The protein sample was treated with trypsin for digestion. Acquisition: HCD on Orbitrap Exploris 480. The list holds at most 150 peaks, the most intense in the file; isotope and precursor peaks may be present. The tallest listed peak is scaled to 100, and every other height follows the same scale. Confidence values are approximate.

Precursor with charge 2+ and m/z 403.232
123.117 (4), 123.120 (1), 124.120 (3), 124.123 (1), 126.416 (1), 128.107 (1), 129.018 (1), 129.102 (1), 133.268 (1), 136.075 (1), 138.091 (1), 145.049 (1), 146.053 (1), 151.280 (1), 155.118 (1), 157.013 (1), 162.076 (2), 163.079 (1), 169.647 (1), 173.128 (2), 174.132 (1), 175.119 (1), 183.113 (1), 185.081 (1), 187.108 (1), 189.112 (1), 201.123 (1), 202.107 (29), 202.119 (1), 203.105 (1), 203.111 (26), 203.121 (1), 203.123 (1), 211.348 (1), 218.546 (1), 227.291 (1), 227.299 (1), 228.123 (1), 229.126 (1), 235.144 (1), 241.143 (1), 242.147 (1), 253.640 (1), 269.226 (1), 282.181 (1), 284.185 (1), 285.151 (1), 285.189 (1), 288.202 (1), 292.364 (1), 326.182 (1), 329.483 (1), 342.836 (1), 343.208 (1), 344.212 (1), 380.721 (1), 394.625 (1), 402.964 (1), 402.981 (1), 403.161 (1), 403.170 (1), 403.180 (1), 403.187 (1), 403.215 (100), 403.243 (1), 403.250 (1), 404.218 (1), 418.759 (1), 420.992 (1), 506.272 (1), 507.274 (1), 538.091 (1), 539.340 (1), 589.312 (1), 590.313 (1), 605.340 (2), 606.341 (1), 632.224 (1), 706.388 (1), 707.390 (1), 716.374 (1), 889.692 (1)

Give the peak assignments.
| m/z | ion |
|---|---|
| 175.119 | y(1) +R |
| 343.208 | y(3) +PA |
| 506.272 | y(4) +Y |
| 253.640 | y(4)^2 |
| 605.340 | y(5) +V |
| 706.388 | y(6) +T |
| 201.123 | b(2) +VT |
| 229.126 | y(2)-NH3 |
| 326.182 | y(3)-NH3 |
| 183.113 | b(2)-H2O |
| 282.181 | b(3)-H2O |
| 173.128 | a(2) |
| 136.075 | immonium Y |
| 174.132 | a(2) M+1 |
| 344.212 | y(3) M+1 |
| 507.274 | y(4) M+1 |
| 606.341 | y(5) M+1 |
| 707.390 | y(6) M+1 |

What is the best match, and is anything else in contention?
VTVYPAR, 0.99

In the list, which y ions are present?
y1, y3, y4, y5 and y6.

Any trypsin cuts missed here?
No missed cleavages.

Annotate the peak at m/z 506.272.
That peak, m/z 506.272, is y(4): the last 4 residues (YPAR), charge 1+.

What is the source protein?
HLA class II histocompatibility antigen, DR beta 5 chain (HLA-DRB5, Q30154), residues 128 to 134.